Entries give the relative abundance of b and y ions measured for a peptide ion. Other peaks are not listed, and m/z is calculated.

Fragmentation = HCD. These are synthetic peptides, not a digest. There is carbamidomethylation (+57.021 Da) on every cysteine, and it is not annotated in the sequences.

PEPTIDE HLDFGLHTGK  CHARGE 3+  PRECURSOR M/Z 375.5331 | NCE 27
> 147.113 : 33 "y1"
> 204.134 : 23 "y2"
> 221.624 : 74 "y4^2"
> 251.150 : 64 "b2"
> 278.166 : 8 "y5^2"
> 285.637 : 5 "b5^2"
> 305.182 : 72 "y3"
> 306.677 : 13 "y6^2"
> 366.177 : 82 "b3"
> 380.211 : 66 "y7^2"
> 410.709 : 28 "b7^2"
> 437.725 : 24 "y8^2"
> 442.241 : 73 "y4"
> 461.233 : 15 "b8^2"
> 489.743 : 35 "b9^2"
> 494.267 : 19 "y9^2"
> 513.246 : 19 "b4"
> 555.325 : 16 "y5"
> 570.267 : 100 "b5"
> 612.346 : 55 "y6"
> 683.351 : 63 "b6"
> 759.415 : 27 "y7"
> 874.442 : 25 "y8"

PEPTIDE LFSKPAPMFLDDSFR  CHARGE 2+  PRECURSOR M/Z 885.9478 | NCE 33
> 175.119 : 5 "y1"
> 261.160 : 16 "b2"
> 322.187 : 1 "y2"
> 348.192 : 8 "b3"
> 409.219 : 18 "y3"
> 476.287 : 1 "b4"
> 524.246 : 16 "y4"
> 564.263 : 9 "y9^2"
> 573.340 : 2 "b5"
> 639.273 : 3 "y5"
> 644.377 : 2 "b6"
> 648.308 : 4 "y11^2"
> 712.356 : 6 "y12^2"
> 752.357 : 3 "y6"
> 755.872 : 2 "y13^2"
> 829.406 : 1 "y14^2"
> 899.426 : 6 "y7"
> 1030.466 : 3 "y8"
> 1127.519 : 25 "y9"
> 1198.556 : 8 "y10"
> 1295.609 : 100 "y11"
> 1423.704 : 1 "y12"
> 1510.736 : 4 "y13"

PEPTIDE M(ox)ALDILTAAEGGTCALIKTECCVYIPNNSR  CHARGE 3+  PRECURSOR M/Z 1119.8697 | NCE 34
> 175.119 : 17 "y1"
> 219.080 : 29 "b2"
> 332.164 : 32 "b3"
> 376.194 : 6 "y3"
> 447.191 : 52 "b4"
> 560.275 : 21 "b5"
> 587.290 : 100 "y5"
> 700.374 : 12 "y6"
> 845.444 : 6 "b8"
> 863.437 : 15 "y7"
> 962.505 : 9 "y8"
> 1157.043 : 10 "y20^2"
> 1257.083 : 11 "y22^2"
> 1282.567 : 16 "y10"
> 1292.601 : 11 "y23^2"
> 1343.125 : 12 "y24^2"
> 1399.667 : 12 "y25^2"
> 1512.657 : 22 "y12"
> 1640.752 : 16 "y13"

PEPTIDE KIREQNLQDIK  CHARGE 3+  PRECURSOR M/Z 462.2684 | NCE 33
> 147.113 : 84 "y1"
> 242.186 : 9 "b2"
> 260.197 : 100 "y2"
> 264.169 : 3 "b4^2"
> 328.198 : 5 "b5^2"
> 375.224 : 9 "y3"
> 385.219 : 14 "b6^2"
> 398.287 : 3 "b3"
> 441.761 : 21 "b7^2"
> 503.282 : 13 "y4"
> 505.791 : 7 "b8^2"
> 563.304 : 44 "b9^2"
> 572.309 : 11 "y9^2"
> 616.366 : 8 "y5"
> 619.846 : 3 "b10^2"
> 628.852 : 39 "y10^2"
> 655.389 : 11 "b5"
> 730.409 : 5 "y6"
> 769.432 : 22 "b6"
> 882.516 : 15 "b7"
> 1125.601 : 10 "b9"

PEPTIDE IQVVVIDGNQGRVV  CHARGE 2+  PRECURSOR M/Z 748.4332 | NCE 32
> 118.086 : 1 "y1"
> 217.155 : 1 "y2"
> 242.150 : 100 "b2"
> 341.218 : 62 "b3"
> 373.256 : 2 "y3"
> 430.277 : 6 "y4"
> 440.287 : 19 "b4"
> 479.259 : 1 "y9^2"
> 539.355 : 6 "b5"
> 558.336 : 2 "y5"
> 652.439 : 1 "b6"
> 672.379 : 3 "y6"
> 729.400 : 41 "y7"
> 844.427 : 34 "y8"
> 957.511 : 48 "y9"
> 1056.580 : 52 "y10"
> 1066.589 : 1 "b10"
> 1155.648 : 37 "y11"
> 1254.716 : 32 "y12"
> 1382.775 : 1 "y13"

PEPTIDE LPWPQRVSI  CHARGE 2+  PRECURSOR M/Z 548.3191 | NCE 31
> 132.102 : 3 "y1"
> 211.144 : 12 "b2"
> 219.134 : 2 "y2"
> 350.211 : 8 "y6^2"
> 397.223 : 6 "b3"
> 443.251 : 6 "y7^2"
> 474.303 : 2 "y4"
> 482.772 : 1 "b8^2"
> 491.777 : 23 "y8^2"
> 602.362 : 2 "y5"
> 699.415 : 100 "y6"
> 885.494 : 30 "y7"
> 982.547 : 9 "y8"

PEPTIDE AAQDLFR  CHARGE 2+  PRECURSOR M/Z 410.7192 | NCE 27
> 143.081 : 40 "b2"
> 175.119 : 22 "y1"
> 271.140 : 4 "b3"
> 322.187 : 31 "y2"
> 339.682 : 13 "y5^2"
> 375.201 : 7 "y6^2"
> 386.167 : 2 "b4"
> 435.271 : 34 "y3"
> 550.298 : 91 "y4"
> 678.357 : 100 "y5"
> 749.394 : 16 "y6"